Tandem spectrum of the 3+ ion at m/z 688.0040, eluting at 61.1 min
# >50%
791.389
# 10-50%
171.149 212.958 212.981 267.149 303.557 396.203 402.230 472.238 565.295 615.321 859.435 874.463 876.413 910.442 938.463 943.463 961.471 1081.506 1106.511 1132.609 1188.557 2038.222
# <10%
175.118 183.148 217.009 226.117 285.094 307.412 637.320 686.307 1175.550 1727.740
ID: IM[+15.9949]YSHLISYFPEYTGPK
Conf.: fairly high, 90%
Alternatives: none close
Chemical formula: C98H140N20O27S
Theoretical neutral mass: 2060.9918 Da
Precursor mass error: -0.8 ppm
Protein match: Guanine nucleotide-binding protein subunit alpha-14 (GNA14, P38408)
Residues: 279-295
Species: Bos taurus
Residues the ladder does not order: I1-I7, P11-E12, T14-K17
Assignments:
y4+: 402.230
y5+: 565.295
y7+: 791.389
y7++: 396.203
y8+: 938.463
y10+: 1188.557
b7+: 874.463
b8+: 961.471
b8-H2O+: 943.463
b8-H2O++: 472.238

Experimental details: Species: Bos taurus. The sample: strain: German Holstein; material: kidney cortex and medulla; medium: total mixed ration, 15% crude protein. For digestion, trypsin was used. The mass spectrometer used for acquisition was Q Exactive HF.